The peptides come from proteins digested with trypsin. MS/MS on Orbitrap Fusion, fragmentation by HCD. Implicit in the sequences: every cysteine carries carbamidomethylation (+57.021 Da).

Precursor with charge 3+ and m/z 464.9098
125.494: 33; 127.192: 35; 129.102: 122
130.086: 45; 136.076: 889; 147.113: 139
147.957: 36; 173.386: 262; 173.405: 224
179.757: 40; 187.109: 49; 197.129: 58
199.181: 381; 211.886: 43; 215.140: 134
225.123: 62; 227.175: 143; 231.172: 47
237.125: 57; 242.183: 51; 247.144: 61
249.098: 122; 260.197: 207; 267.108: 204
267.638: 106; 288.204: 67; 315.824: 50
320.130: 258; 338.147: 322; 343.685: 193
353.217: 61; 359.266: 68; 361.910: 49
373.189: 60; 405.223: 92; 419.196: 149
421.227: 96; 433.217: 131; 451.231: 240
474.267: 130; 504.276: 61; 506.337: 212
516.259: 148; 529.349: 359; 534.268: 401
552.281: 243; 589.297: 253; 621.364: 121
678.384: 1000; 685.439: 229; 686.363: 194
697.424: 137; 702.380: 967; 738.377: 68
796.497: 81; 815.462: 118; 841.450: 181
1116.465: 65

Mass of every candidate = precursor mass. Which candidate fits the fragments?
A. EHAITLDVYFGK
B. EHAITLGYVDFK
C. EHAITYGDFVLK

Selected: C, EHAITYGDFVLK. How many b and y ions match? 7 for A, 7 for B and 12 for C.

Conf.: 99%
What each peak is: 129.102 y1-H2O, 130.086 y1-NH3, 136.076 imm Y, 147.113 y1, 197.129 internal IT-H2O, 215.140 internal IT, 247.144 internal FV, 249.098 b2-H2O, 260.197 y2, 267.108 b2, 267.638 b5-H2O 2+, 338.147 b3, 359.266 y3, 419.196 internal GDFV, 421.227 y7 2+, 433.217 b4-H2O, 451.231 b4, 506.337 y4, 534.268 b5-H2O, 552.281 b5, 621.364 y5, 678.384 y6, 841.450 y7